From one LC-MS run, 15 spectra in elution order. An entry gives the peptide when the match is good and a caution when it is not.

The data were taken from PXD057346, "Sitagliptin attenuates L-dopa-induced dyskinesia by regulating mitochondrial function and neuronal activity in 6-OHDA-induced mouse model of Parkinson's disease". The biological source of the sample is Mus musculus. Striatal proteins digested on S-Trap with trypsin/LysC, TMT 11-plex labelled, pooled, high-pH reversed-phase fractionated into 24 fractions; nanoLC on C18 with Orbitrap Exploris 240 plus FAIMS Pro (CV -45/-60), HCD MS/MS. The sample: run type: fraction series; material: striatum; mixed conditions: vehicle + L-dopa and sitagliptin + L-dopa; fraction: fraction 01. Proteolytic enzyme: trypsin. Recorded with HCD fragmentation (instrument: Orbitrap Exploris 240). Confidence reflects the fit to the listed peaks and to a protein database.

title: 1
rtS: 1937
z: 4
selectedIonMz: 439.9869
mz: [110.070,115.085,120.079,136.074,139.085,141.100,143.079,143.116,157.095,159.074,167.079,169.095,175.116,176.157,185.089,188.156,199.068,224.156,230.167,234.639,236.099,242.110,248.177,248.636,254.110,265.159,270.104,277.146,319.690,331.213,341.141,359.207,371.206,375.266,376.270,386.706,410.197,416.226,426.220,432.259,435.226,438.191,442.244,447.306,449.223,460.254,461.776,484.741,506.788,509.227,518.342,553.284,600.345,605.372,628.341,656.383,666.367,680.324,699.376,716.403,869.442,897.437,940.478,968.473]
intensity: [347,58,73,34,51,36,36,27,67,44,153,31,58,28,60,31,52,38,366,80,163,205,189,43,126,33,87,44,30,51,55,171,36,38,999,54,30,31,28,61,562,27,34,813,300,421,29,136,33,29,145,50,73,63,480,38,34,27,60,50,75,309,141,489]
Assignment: (+229.16)-ETPAAS(-18.01)EAPSSAAK(+229.16)
ID confidence: 65%
Other possibilities: (+229.16)-ETPAASE(-18.01)APSSAAK(+229.16), probability 20%; another sequence or form, probability 15%
The peaks do not settle the modification site.
What each peak is (top candidate):
- y1, 376.270
- y2, 447.306
- y2^2, 224.156
- y3, 518.342
- y4, 605.372
- b1, 359.207
- b2, 460.254
- b4, 628.341
- b5, 699.376
- b7, 897.437
- b8, 968.473
- b2-H2O, 442.244
- a1, 331.213
- a2, 432.259
- a4, 600.345
- a7, 869.442
- a8, 940.478
- internal AA-CO, 115.085
- internal PA-CO, 141.100
- internal AA, 143.079
- internal PS-CO, 157.095
- internal SA, 159.074
- internal PS-H2O, 167.079
- internal PA, 169.095
- internal PS, 185.089
- internal S(-18.01)E, 199.068
- internal AS(-18.01)E, 270.104
- internal AAS(-18.01)E, 341.141
- internal PAAS(-18.01)E, 438.191
- internal PAAS(-18.01)EA, 509.227
- whole tag, 230.167

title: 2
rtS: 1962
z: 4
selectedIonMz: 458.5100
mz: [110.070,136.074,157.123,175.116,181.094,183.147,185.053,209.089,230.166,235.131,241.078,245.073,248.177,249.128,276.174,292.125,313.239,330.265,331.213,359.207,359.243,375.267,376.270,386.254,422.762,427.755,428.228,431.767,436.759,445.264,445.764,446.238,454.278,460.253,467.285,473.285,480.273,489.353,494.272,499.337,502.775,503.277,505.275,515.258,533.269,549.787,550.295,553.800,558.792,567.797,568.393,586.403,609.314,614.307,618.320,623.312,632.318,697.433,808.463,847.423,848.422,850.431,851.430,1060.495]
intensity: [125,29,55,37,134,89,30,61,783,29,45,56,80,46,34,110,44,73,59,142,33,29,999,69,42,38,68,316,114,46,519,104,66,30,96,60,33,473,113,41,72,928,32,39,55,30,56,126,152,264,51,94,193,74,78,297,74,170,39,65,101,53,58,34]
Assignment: unassigned

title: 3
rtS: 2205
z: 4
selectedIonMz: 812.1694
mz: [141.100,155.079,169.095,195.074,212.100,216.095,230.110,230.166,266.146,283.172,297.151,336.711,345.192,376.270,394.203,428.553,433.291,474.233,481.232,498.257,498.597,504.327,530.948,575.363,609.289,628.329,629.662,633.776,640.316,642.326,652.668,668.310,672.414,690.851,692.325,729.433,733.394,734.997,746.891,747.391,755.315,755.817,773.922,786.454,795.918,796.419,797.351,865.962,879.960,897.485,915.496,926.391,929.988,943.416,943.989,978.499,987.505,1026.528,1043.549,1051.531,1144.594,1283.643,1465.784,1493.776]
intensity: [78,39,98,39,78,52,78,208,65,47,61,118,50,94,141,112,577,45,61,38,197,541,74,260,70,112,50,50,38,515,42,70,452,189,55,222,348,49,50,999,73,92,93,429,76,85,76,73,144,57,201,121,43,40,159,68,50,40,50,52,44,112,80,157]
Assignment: (+229.16)-N(+0.98)EGHEEK(+229.16)PLPPAQSQTQEGGPAAGK(+229.16)
ID confidence: 99%
Modified residues: a TMT 6/10/11-plex tag on the N-terminus, deamidation on N1, a TMT 6/10/11-plex tag on K7 and a TMT 6/10/11-plex tag on K25 | Backbone bonds with an ion: 22 of 24 | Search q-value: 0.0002
What each peak is:
- y1, 376.270
- y2, 433.291
- y3, 504.327
- y4, 575.363
- y5, 672.414
- y5^2, 336.711
- y6, 729.433
- y7, 786.454
- y8, 915.496
- y9, 1043.549
- y10, 1144.594
- b1, 345.192
- b2, 474.233
- b4, 668.310
- b5, 797.351
- b6, 926.391
- b7, 1283.643
- b7^2, 642.326
- b7^3, 428.553
- b8^2, 690.851
- b9, 1493.776
- b9^2, 747.391
- b9^3, 498.597
- b10^2, 795.918
- b10^3, 530.948
- b12^2, 879.960
- b13^2, 943.989
- b13^3, 629.662
- b14^2, 987.505
- b15^2, 1051.531
- y8-H2O, 897.485
- y9-NH3, 1026.528
- b14-H2O^2, 978.499
- a4, 640.316
- a9, 1465.784
- internal PA-CO, 141.100
- internal GP, 155.079
- internal PA, 169.095
- internal GGP, 212.100
- internal QS, 216.095
- internal QT, 230.110
- internal PPA, 266.146
- internal PAQ, 297.151
- internal PPAQ, 394.203
- internal PPAQS, 481.232
- internal PPAQSQ, 609.289
- whole tag, 230.166
- b10^2 M+1, 796.419

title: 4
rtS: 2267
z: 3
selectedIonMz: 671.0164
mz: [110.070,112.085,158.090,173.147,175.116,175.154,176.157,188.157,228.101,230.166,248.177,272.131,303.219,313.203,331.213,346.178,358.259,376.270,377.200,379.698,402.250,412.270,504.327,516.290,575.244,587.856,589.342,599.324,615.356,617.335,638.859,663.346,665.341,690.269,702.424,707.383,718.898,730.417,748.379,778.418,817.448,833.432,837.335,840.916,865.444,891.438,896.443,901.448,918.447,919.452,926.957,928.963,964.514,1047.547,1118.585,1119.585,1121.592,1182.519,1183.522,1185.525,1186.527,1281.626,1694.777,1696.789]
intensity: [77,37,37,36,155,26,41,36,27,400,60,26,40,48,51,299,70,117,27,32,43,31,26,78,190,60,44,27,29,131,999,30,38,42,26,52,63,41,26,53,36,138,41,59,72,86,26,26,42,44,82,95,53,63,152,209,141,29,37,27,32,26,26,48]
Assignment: (+229.16)-TANTISK(+229.16)FDNN(+0.98)GNR
ID confidence: 98%
Modified residues: a TMT 6/10/11-plex tag on the N-terminus, a TMT 6/10/11-plex tag on K7 and deamidation on N11 | Backbone bonds with an ion: 11 of 13
What each peak is:
- y1, 175.116
- y3, 346.178
- y5, 575.244
- y6, 690.269
- y7, 837.335
- y9, 1281.626
- y11^2, 748.379
- y13^2, 840.916
- b1, 331.213
- b2, 402.250
- b3, 516.290
- b4, 617.335
- b5, 730.417
- b6, 817.448
- b7^2, 587.856
- b9^2, 718.898
- b11^2, 833.432
- y1-NH3, 158.090
- y2-NH3, 272.131
- b4-H2O, 599.324
- a1, 303.219
- a4, 589.342
- a5, 702.424
- precursor-NH3^3, 665.341
- internal SK(+229.16)FD, 707.383
- imm(R-NH3), 112.085
- whole tag, 230.166

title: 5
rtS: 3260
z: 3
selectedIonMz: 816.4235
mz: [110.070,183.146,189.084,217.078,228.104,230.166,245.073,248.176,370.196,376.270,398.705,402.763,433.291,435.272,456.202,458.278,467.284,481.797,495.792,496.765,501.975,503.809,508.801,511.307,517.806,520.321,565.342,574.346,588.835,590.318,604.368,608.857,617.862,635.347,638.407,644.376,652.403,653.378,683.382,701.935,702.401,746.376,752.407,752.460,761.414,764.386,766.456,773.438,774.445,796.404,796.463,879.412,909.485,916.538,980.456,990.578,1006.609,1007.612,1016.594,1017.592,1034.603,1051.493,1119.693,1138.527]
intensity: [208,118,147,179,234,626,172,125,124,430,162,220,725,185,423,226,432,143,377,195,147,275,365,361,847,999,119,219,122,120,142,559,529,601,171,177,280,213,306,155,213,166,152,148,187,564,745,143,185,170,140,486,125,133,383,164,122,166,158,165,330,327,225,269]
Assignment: (+229.16)-AHSVN(+0.98)GITEEANPTIYSGK(+229.16)
ID confidence: 85%
Other possibilities: another sequence or form, probability 15%
Modified residues: a TMT 6/10/11-plex tag on the N-terminus, deamidation on N5 and a TMT 6/10/11-plex tag on K19 | Backbone bonds with an ion: 9 of 18 | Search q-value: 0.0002
What each peak is:
- y1, 376.270
- y2, 433.291
- y3, 520.321
- y4, 683.382
- y5, 796.463
- y9^2, 590.318
- b5^2, 370.196
- b6, 796.404
- b6^2, 398.705
- b7, 909.485
- b8-H2O^2, 496.765
- imm(H), 110.070
- whole tag, 230.166

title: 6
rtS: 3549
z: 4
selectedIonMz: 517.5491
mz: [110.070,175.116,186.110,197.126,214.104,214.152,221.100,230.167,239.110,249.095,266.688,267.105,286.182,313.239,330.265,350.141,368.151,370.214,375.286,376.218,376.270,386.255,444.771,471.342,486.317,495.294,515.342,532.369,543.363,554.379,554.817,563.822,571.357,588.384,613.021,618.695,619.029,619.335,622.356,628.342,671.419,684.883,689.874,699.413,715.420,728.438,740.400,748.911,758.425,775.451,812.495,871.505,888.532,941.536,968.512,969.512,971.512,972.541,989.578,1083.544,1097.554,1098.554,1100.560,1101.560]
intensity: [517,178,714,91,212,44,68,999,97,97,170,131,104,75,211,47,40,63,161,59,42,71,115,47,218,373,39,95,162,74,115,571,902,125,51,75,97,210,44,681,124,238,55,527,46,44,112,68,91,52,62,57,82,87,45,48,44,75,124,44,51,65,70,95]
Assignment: (+229.16)-LK(+100.02)QIEHTLNEK(+229.16)R
ID confidence: 90%
Modified residues: a TMT 6/10/11-plex tag on the N-terminus, succinylation on K2 and a TMT 6/10/11-plex tag on K11 | Backbone bonds with an ion: 9 of 11 | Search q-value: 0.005
What each peak is:
- y1, 175.116
- y2, 532.369
- y2^2, 266.688
- y4, 775.451
- y5, 888.532
- y5^2, 444.771
- y6, 989.578
- y6^2, 495.294
- y7^2, 563.822
- y7^3, 376.218
- y8^2, 628.342
- y9^2, 684.883
- y10^2, 748.911
- b2, 571.357
- b2^2, 286.182
- b3, 699.413
- b4, 812.495
- b5, 941.536
- y2-NH3, 515.342
- y4-NH3, 758.425
- y5-NH3, 871.505
- y7-H2O^2, 554.817
- y8-H2O^2, 619.335
- y10-NH3^2, 740.400
- a2, 543.363
- a3, 671.419
- internal HT-H2O, 221.100
- internal HT, 239.110
- internal EH-H2O, 249.095
- internal EH, 267.105
- internal EHT-H2O, 350.141
- internal EHT, 368.151
- imm(H), 110.070
- whole tag, 230.167

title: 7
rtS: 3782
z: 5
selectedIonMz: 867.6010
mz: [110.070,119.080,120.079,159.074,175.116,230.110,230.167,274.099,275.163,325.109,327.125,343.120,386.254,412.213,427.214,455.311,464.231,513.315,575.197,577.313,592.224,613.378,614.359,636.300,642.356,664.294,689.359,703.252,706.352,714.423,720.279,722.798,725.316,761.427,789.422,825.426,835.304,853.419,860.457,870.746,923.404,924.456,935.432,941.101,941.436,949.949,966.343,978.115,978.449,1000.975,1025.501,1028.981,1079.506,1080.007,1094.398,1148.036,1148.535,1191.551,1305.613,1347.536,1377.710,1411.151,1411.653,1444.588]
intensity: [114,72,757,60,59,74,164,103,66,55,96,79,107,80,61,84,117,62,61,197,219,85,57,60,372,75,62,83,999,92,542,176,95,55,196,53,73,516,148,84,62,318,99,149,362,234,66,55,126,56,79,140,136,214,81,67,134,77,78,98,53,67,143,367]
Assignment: (+229.16)-M(+15.99)SLEFATGDSTQPN(+0.98)GGLSHTGTPK(+229.16)PPGVQMDQPC(+57.02)C(+57.02)R
ID confidence: 90%
Modified residues: a TMT 6/10/11-plex tag on the N-terminus, oxidation on M1, deamidation on N14, a TMT 6/10/11-plex tag on K24, carbamidomethylation on C34 and carbamidomethylation on C35 | Backbone bonds with an ion: 20 of 35
What each peak is:
- y1, 175.116
- y4, 592.224
- y5, 720.279
- y6, 835.304
- y7, 966.343
- y8, 1094.398
- y11, 1347.536
- y12, 1444.588
- y12^2, 722.798
- y14^2, 949.949
- y16^2, 1028.981
- y17^2, 1079.506
- y18^2, 1148.036
- y19^2, 1191.551
- y24^2, 1411.151
- y24^3, 941.101
- b2, 464.231
- b3, 577.313
- b4, 706.352
- b5, 853.419
- b6, 924.456
- b7, 1025.501
- y4-NH3, 575.197
- y5-NH3, 703.252
- y14-NH3^2, 941.436
- b3-CH4SO, 513.315
- b4-CH4SO, 642.356
- b5-CH4SO, 789.422
- b6-CH4SO, 860.457
- a5, 825.426
- internal TG, 159.074
- internal TQ, 230.110
- internal TGD, 274.099
- internal PN(+0.98)GG, 327.125
- internal PK(+229.16), 455.311
- internal GTPK(+229.16), 613.378
- imm(H), 110.070
- imm(F), 120.079
- whole tag, 230.167
- y17^2 M+1, 1080.007
- y18^2 M+1, 1148.535
- y24^2 M+1, 1411.653

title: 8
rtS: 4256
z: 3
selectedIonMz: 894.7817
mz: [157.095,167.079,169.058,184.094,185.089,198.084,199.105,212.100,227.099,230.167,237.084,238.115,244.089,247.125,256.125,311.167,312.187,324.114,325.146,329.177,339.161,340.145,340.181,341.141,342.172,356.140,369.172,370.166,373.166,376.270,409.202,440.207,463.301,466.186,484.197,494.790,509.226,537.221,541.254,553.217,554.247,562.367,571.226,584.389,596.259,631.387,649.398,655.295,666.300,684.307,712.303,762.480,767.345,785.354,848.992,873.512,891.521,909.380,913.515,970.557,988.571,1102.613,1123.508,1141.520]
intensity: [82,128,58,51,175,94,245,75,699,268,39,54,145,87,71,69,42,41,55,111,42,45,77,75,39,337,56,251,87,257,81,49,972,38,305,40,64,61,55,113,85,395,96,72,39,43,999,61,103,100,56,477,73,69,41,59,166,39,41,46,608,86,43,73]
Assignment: EGGLPEEQSLTPSPSANPEISVSK(+229.16)
ID confidence: 90%
Modified residues: a TMT 6/10/11-plex tag on K24 | Backbone bonds with an ion: 11 of 23 | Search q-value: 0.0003
What each peak is:
- y1, 376.270
- y2, 463.301
- y3, 562.367
- y4, 649.398
- y5, 762.480
- y6, 891.521
- y7, 988.571
- y7^2, 494.790
- y8, 1102.613
- b3, 244.089
- b7, 712.303
- b11, 1141.520
- y4-H2O, 631.387
- y6-H2O, 873.512
- y7-H2O, 970.557
- b2-H2O, 169.058
- b4-H2O, 339.161
- b9-H2O, 909.380
- b11-H2O, 1123.508
- a7, 684.307
- internal PS-CO, 157.095
- internal PS-H2O, 167.079
- internal PS, 185.089
- internal TP, 199.105
- internal NP, 212.100
- internal PE, 227.099
- internal PSA-H2O, 238.115
- internal PSA, 256.125
- internal QSL-H2O, 311.167
- internal LTP, 312.187
- internal QSL, 329.177
- internal LPE, 340.181
- internal NPE, 341.141
- internal PEE, 356.140
- internal PSPS, 369.172
- internal PSAN, 370.166
- internal PSPSA, 440.207
- internal PEEQ, 484.197
- internal PSPSAN, 554.247
- internal PEEQS, 571.226
- internal PSANPE, 596.259
- whole tag, 230.167

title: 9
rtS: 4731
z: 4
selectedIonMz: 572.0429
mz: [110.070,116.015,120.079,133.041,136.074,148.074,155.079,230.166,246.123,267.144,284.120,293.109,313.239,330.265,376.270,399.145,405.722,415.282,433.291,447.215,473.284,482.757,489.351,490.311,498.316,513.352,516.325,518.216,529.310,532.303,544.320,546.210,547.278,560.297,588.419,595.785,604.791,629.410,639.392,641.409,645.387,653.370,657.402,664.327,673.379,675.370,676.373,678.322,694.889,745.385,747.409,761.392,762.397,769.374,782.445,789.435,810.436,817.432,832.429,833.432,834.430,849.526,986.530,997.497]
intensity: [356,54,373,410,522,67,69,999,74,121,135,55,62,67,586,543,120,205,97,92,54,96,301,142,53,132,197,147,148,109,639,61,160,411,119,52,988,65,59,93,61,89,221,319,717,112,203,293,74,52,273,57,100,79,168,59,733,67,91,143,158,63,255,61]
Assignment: (+229.16)-C(+57.02)GIIHPGEDFLC(+57.02)LE(-18.01)GK(+229.16)
ID confidence: 45%
Other possibilities: (+229.16)-C(+57.02)GILHPGEDFLC(+57.02)LE(-18.01)GK(+229.16), probability 45%
Mass alone cannot separate the I and L versions.
What each peak is (top candidate):
- y1, 376.270
- y2, 433.291
- y3, 544.320
- y4, 657.402
- y5, 817.432
- b2, 447.215
- b3, 560.297
- b4, 673.379
- b5, 810.436
- b5^2, 405.722
- b7^2, 482.757
- b8^2, 547.278
- b9^2, 604.791
- b10^2, 678.322
- y2-H2O, 415.282
- y4-H2O, 639.392
- b9-H2O^2, 595.785
- a3, 532.303
- a4, 645.387
- a5, 782.445
- internal PG, 155.079
- internal PGE, 284.120
- internal PGED, 399.145
- internal PGEDF, 546.210
- imm(H), 110.070
- imm(F), 120.079
- imm(C(cam)), 133.041
- whole tag, 230.166

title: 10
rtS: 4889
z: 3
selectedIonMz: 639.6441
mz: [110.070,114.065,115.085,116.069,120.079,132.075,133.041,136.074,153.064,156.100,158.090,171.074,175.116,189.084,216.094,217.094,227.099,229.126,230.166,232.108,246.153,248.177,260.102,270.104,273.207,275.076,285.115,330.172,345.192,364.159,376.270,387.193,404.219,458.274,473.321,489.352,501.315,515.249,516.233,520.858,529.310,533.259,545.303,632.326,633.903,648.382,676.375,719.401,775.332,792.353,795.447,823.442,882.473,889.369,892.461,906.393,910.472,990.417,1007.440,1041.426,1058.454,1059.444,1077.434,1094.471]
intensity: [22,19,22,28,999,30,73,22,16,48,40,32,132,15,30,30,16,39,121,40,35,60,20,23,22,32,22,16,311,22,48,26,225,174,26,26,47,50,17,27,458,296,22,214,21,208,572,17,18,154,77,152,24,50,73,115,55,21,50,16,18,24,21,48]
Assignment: (+229.16)-N(+0.98)IAFFSTNC(+57.02)VEGTAR
ID confidence: 99%
Modified residues: a TMT 6/10/11-plex tag on the N-terminus, deamidation on N1 and carbamidomethylation on C9 | Backbone bonds with an ion: 13 of 14 | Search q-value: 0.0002
What each peak is:
- y1, 175.116
- y2, 246.153
- y4, 404.219
- y5, 533.259
- y6, 632.326
- y7, 792.353
- y8, 906.393
- y9, 1007.440
- y10, 1094.471
- b1, 345.192
- b2, 458.274
- b3, 529.310
- b4, 676.375
- b5, 823.442
- b6, 910.472
- y1-NH3, 158.090
- y2-NH3, 229.126
- y3-NH3, 330.172
- y4-NH3, 387.193
- y5-H2O, 515.249
- y5-NH3, 516.233
- y7-NH3, 775.332
- y8-NH3, 889.369
- y9-NH3, 990.417
- b6-H2O, 892.461
- a3, 501.315
- a4, 648.382
- a5, 795.447
- a6, 882.473
- internal ST-H2O, 171.074
- internal ST, 189.084
- internal TN, 216.094
- internal C(+57.02)V-CO, 232.108
- internal C(+57.02)V, 260.102
- internal NC(+57.02), 275.076
- imm(F), 120.079
- imm(C(cam)), 133.041
- whole tag, 230.166

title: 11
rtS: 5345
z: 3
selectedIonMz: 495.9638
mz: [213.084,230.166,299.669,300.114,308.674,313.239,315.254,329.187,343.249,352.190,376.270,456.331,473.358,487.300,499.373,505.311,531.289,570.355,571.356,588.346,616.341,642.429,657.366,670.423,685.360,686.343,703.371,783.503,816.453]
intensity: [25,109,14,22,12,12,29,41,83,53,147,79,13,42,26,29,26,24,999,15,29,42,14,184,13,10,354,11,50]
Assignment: (+229.16)-LLDVLDT(-18.01)EK(+229.16)
ID confidence: 70%
Other possibilities: (+229.16)-LLDVLD(-18.01)TEK(+229.16), probability 20%; another sequence or form, probability 10%
The peaks do not settle the modification site.
What each peak is (top candidate):
- y1, 376.270
- y2, 505.311
- y3, 588.346
- y4, 703.371
- y4^2, 352.190
- y5, 816.453
- b1, 343.249
- b2, 456.331
- b3, 571.356
- b4, 670.423
- b5, 783.503
- y2-H2O, 487.300
- y4-H2O, 685.360
- y4-NH3, 686.343
- a1, 315.254
- a4, 642.429
- internal T(-18.01)E, 213.084
- whole tag, 230.166

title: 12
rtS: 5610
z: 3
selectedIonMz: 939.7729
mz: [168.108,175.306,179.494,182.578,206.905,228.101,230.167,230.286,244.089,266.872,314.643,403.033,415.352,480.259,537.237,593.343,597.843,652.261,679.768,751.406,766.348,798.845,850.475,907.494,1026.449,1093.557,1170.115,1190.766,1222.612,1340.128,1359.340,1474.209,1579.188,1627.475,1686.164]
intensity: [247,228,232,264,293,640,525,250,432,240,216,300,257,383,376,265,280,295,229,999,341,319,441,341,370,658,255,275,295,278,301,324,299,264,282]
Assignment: (+229.16)-YSITGVGADQPPM(+15.99)EVFNIDSMSGR via the M+1 peak
ID confidence: 85%
Other possibilities: another sequence or form, probability 15%
Modified residues: a TMT 6/10/11-plex tag on the N-terminus and oxidation on M13 | Backbone bonds with an ion: 9 of 23 | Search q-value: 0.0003
What each peak is:
- y5, 537.237
- y6, 652.261
- y9, 1026.449
- b2, 480.259
- b3, 593.343
- b5, 751.406
- b6, 850.475
- b7, 907.494
- b9, 1093.557
- internal GAD, 244.089
- whole tag, 230.167

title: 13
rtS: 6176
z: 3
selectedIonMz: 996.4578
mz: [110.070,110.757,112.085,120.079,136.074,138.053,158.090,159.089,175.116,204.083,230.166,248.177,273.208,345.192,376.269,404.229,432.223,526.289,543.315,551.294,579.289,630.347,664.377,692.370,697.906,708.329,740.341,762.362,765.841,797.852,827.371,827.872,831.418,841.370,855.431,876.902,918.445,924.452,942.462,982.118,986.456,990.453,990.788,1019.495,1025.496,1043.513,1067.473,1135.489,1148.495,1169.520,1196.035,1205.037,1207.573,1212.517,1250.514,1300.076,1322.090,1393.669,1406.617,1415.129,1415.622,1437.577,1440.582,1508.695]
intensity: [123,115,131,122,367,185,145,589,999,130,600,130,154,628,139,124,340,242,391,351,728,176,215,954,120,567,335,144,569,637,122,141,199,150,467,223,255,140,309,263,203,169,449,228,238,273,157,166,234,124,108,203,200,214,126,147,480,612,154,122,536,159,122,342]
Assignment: (+229.16)-DSFLYSTWLDDSVSTTSGGSSPGLTR + a sodium ion in place of a proton (+21.982 Da) (site open)
ID confidence: 90%
What each peak is:
- y1, 175.116
- y5, 543.315
- y6, 630.347
- y9, 831.418
- y10, 918.445
- y11, 1019.495
- y13, 1207.573
- y15, 1393.669
- y16^2, 765.841
- y22^2, 1148.495
- y23^2, 1205.037
- y25^2, 1322.090
- b1, 345.192
- b2, 432.223
- b3, 579.289
- b4, 692.370
- b5, 855.431
- b6, 942.462
- b7, 1043.513
- y1-NH3, 158.090
- y5-NH3, 526.289
- y23-H2O^2, 1196.035
- b6-H2O, 924.452
- b7-H2O, 1025.496
- a2, 404.229
- a3, 551.294
- a4, 664.377
- precursor-H2O^3, 990.453
- precursor-NH3^3, 990.788
- imm(R-NH3), 112.085
- imm(F), 120.079
- imm(Y), 136.074
- imm(W), 159.089
- whole tag, 230.166

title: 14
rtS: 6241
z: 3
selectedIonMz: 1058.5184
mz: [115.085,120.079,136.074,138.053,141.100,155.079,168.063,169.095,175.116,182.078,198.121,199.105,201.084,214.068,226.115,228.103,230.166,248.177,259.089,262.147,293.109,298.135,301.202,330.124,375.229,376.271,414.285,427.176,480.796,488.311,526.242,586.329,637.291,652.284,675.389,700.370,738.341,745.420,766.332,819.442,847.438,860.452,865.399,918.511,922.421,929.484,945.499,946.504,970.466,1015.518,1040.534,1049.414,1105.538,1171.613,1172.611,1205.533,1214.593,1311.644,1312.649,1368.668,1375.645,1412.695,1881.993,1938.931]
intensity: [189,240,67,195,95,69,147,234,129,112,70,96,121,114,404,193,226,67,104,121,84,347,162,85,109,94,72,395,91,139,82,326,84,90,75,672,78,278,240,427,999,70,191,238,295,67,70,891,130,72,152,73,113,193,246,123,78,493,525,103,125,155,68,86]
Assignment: (+229.16)-ALGDNFVPQPAEEVTPSSPM(+15.99)DAWILSR via the M+1 peak
ID confidence: 95%
Modified residues: a TMT 6/10/11-plex tag on the N-terminus and oxidation on M20 | Backbone bonds with an ion: 14 of 26 | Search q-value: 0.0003
What each peak is:
- y1, 175.116
- y2, 262.147
- y3, 375.229
- y4, 488.311
- y6, 745.420
- y7, 860.452
- y12, 1375.645
- b1, 301.202
- b2, 414.285
- b4, 586.329
- b5, 700.370
- b6, 847.438
- b7, 946.504
- b9, 1171.613
- y9-CH4SO, 1040.534
- y11-CH4SO, 1214.593
- y12-CH4SO, 1311.644
- y13-CH4SO, 1412.695
- b7-NH3, 929.484
- a6, 819.442
- a7, 918.511
- internal PAE, 298.135
- internal AEE, 330.124
- internal PAEE, 427.176
- internal PAEEV, 526.242
- internal PQPAEE, 652.284
- imm(F), 120.079
- whole tag, 230.166
- b9 M+1, 1172.611
- y12-CH4SO M+1, 1312.649

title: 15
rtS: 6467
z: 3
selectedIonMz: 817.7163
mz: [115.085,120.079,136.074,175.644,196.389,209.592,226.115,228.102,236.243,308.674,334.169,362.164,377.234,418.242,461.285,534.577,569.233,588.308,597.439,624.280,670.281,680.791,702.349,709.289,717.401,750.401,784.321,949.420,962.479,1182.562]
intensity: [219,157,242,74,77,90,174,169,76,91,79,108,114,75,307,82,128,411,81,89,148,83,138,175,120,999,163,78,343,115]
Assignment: (+229.16)-TSC(+47.98)TGGPQLFGYPDPTYLTR
ID confidence: 40%
Other possibilities: another sequence or form, probability 60%
What each peak is:
- y6, 750.401
- y8, 962.479
- y10, 1182.562
- b2, 418.242
- b3, 569.233
- b4, 670.281
- b6, 784.321
- b5-H2O, 709.289
- internal PQ, 226.115
- internal PTY, 362.164
- imm(F), 120.079
- imm(Y), 136.074